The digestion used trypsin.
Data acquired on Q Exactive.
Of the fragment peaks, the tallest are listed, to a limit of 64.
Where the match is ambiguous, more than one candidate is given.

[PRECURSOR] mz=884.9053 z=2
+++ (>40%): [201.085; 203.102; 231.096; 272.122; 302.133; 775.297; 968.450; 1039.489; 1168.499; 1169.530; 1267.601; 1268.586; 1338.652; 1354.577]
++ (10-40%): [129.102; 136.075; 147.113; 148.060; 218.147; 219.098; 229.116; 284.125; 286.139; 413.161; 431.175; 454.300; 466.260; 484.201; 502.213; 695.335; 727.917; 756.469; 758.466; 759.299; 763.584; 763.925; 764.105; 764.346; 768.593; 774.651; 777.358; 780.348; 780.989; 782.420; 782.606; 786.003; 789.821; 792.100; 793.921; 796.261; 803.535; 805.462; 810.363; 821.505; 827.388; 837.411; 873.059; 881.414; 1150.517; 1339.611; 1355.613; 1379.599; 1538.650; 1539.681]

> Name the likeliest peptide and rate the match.
TEAEAVEASWNDTFAK
Probability correct: 0.99

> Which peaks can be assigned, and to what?
- 147.113: y(1)+
- 218.147: y(2)+
- 466.260: y(4)+
- 695.335: y(6)+
- 881.414: y(7)+
- 968.450: y(8)+
- 1039.489: y(9)+
- 1267.601: y(11)+
- 1338.652: y(12)+
- 231.096: b(2)+
- 302.133: b(3)+
- 431.175: b(4)+
- 502.213: b(5)+
- 129.102: y(1)-H2O+
- 1150.517: y(10)-H2O+
- 284.125: b(3)-H2O+
- 413.161: b(4)-H2O+
- 484.201: b(5)-H2O+
- 203.102: a(2)+
- 272.122: int(AEA)

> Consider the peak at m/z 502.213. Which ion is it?
At m/z 502.213: b(5)+, corresponding to the first 5 residues (TEAEA), charge 1+.

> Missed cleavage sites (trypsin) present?
None.